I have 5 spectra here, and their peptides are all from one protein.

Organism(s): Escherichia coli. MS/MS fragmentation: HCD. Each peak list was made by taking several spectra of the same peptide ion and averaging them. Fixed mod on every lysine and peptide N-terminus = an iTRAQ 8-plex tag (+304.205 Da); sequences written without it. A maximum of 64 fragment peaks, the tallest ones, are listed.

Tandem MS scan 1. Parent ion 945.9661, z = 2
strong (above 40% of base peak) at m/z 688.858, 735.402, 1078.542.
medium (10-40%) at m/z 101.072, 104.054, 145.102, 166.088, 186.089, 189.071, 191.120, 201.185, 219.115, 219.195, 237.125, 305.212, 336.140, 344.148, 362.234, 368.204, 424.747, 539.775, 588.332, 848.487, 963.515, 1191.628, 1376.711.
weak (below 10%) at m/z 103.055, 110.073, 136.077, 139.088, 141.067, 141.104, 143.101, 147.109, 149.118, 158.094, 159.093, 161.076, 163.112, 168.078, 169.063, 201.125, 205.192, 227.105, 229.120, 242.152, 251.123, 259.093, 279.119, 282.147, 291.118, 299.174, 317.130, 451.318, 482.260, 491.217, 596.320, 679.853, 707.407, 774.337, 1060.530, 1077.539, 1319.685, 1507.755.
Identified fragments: 101.072: immonium Q, 104.054: immonium M, 158.094: int(QG-28), 161.076: int(GM-28), 166.088: y1, 186.089: int(QG), 189.071: int(GM), 201.125: int(LD-28), 219.115: y2-18, 227.105: int(PE), 229.120: int(LD), 237.125: y2, 242.152: int(LQ), 251.123: int(MF-28), 279.119: int(MF), 299.174: int(LQG), 305.212: whole tag, 317.130: int(QGM), 336.140: int(GMF), 344.148: int(LDD), 362.234: b1, 491.217: int(FLDD), 588.332: b3, 707.407: a4, 735.402: b4, 848.487: b5, 963.515: b6, 1060.530: b7-18, 1078.542: b7, 1191.628: b8, 1319.685: b9, 1376.711: b10, 1507.755: b11
Match: GPEFLDDLQGMFAF
Confidence in the match: 99%
Next best: none

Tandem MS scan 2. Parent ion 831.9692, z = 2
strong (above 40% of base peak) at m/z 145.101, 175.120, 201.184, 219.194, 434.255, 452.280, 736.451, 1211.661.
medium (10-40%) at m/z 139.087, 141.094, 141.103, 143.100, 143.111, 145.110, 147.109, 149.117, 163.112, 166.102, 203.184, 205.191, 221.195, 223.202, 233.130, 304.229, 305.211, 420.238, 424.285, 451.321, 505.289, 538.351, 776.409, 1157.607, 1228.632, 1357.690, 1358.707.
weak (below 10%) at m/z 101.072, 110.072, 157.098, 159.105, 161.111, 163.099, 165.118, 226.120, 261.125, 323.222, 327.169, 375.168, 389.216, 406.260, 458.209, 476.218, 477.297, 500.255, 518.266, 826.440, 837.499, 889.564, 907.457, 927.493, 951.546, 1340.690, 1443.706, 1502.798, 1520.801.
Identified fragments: 305.211: whole tag, 375.168: int(PYN), 424.285: a1, 451.321: y1, 452.280: b1, 476.218: int(PYNT), 538.351: y2, 736.451: y4, 826.440: b4, 837.499: y5, 927.493: b5, 951.546: y6, 1211.661: y8
Match: FPYNTPTSK
Confidence in the match: 99%
Next best: none

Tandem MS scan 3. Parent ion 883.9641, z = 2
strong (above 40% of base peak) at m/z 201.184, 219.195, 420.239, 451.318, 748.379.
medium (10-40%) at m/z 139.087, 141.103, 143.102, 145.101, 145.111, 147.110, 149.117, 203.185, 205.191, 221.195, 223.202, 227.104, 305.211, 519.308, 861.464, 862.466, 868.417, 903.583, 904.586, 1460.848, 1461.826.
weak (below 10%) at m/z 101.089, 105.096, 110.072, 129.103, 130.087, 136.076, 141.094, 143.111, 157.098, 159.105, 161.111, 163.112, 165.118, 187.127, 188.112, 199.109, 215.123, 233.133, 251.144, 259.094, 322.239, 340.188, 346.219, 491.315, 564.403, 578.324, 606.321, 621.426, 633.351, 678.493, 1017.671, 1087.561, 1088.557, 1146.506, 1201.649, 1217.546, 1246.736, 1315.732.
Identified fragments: 136.076: immonium Y, 305.211: whole tag, 420.239: b1, 451.318: y1, 578.324: a2, 606.321: b2, 621.426: y3, 868.417: b4, 1146.506: b6, 1217.546: b7
Match: DWFDYDAVK
Confidence in the match: 99%
Next best: none

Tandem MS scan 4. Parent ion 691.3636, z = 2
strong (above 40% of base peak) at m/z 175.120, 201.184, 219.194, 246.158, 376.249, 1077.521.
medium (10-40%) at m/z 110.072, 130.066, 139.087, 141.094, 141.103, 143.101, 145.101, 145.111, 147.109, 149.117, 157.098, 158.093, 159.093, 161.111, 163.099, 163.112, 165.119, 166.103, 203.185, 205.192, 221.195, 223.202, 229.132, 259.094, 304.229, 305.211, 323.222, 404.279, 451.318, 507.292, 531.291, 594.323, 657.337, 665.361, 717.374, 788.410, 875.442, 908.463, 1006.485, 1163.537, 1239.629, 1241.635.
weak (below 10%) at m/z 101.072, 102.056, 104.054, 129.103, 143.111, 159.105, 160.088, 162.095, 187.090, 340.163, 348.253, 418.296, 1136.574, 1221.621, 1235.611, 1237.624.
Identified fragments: 102.056: immonium E, 104.054: immonium M, 158.093: y1-17, 159.093: immonium W, 175.120: y1, 229.132: y2-17, 246.158: y2, 305.211: whole tag, 348.253: a1, 376.249: b1, 507.292: b2, 531.291: y5, 594.323: b3, 665.361: b4, 717.374: y6, 788.410: y7, 875.442: y8, 908.463: b6, 1006.485: y9, 1136.574: b8
Match: AMSAWGVEAR
Confidence in the match: 99%
Next best: none

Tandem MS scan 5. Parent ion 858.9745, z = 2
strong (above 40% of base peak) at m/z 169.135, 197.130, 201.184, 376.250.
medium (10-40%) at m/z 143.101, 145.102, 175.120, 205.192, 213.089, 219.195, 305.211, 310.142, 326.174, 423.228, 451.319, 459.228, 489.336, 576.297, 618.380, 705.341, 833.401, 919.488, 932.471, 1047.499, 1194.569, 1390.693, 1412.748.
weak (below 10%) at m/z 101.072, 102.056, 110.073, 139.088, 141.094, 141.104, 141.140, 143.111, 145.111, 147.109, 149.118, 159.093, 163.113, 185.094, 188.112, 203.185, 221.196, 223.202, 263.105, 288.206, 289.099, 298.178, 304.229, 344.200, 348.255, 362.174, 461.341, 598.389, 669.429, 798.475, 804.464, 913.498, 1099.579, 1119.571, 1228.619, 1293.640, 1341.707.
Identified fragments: 102.056: immonium E, 159.093: immonium W, 305.211: whole tag, 348.255: a1, 376.250: b1, 451.319: y1, 461.341: a2, 489.336: b2, 598.389: y2, 618.380: b3, 669.429: y3, 798.475: y4, 804.464: b4, 913.498: y5, 919.488: b5, 1099.579: y6, 1119.571: b7, 1228.619: y7, 1341.707: y8
Match: AIEWDEAFK
Confidence in the match: 99%
Next best: none

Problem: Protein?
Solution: Asparagine synthetase B [glutamine-hydrolyzing] (asnB, P22106).

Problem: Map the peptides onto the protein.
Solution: GPEFLDDLQGMFAF (111-124), DWFDYDAVK (195-203), AMSAWGVEAR (392-401), FPYNTPTSK (485-493), AIEWDEAFK (528-536).

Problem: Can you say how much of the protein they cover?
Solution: Covered: 51 of 554 residues = 9%.